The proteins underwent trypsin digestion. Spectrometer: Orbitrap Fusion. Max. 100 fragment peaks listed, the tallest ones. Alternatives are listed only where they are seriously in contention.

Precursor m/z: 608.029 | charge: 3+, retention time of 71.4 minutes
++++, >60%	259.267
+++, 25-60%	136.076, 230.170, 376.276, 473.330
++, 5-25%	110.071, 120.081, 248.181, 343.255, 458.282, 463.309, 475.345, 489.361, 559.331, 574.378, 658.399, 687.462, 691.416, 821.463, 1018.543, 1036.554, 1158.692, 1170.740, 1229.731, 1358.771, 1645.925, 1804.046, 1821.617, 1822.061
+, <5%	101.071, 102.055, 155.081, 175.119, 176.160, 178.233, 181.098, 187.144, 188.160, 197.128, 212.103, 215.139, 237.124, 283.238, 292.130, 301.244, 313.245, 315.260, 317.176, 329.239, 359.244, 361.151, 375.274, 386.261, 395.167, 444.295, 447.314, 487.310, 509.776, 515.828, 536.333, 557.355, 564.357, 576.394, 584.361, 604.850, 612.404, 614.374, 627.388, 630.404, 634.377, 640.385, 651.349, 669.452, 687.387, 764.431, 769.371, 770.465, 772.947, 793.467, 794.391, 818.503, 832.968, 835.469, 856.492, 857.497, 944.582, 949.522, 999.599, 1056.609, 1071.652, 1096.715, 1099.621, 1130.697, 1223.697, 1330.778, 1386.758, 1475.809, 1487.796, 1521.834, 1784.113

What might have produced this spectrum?
  [TMT6plex]-LN[Deamidated]TVYQSVLTPK[TMT6plex] - firm, 99%

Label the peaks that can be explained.
Q immonium at 101.071, Y immonium at 136.076, cleaved tag at 230.170, a1 at 315.260, b1 at 343.255, y1 at 376.276, b2 at 458.282, y2 at 473.330, y3-NH3 at 557.355, b3 at 559.331, y3 at 574.378, a4 at 630.404, b4-H2O at 640.385, b4 at 658.399, y4-H2O at 669.452, y4 at 687.462, a5 at 793.467, b5 at 821.463, b6 at 949.522, b7-H2O at 1018.543, b7 at 1036.554